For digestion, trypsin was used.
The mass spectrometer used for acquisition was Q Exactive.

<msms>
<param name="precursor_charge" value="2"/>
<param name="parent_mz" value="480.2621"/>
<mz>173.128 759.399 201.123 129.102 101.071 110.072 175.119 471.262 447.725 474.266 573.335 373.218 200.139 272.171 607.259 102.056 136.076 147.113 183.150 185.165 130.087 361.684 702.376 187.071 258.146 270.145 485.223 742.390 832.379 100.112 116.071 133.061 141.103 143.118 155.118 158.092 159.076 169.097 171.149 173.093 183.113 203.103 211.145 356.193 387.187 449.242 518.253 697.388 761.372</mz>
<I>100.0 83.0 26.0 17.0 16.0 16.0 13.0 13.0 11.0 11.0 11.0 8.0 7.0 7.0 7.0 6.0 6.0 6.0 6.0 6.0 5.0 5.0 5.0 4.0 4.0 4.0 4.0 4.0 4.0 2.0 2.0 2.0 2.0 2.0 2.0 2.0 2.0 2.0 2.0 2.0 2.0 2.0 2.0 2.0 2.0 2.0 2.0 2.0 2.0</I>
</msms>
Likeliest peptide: TVGEVTPTR (confidence 99%)
Mods: none; Formula: C40H70N12O15; Precursor error: +1.3 ppm; Matched intensity: 62%; Bond coverage: 6 of 8; Termini: one end was not made by the enzyme; Residues the ladder does not order: T1-V2, P7-T8
Annotated peaks:
* 102.056 = imm E
* 158.092 = y1-NH3
* 159.076 = internal GE-CO
* 173.128 = a2
* 175.119 = y1
* 183.113 = b2-H2O
* 187.071 = internal GE
* 201.123 = b2
* 258.146 = b3
* 356.193 = y3-NH3
* 373.218 = y3
* 387.187 = b4
* 474.266 = y4
* 573.335 = y5
* 702.376 = y6
* 759.399 = y7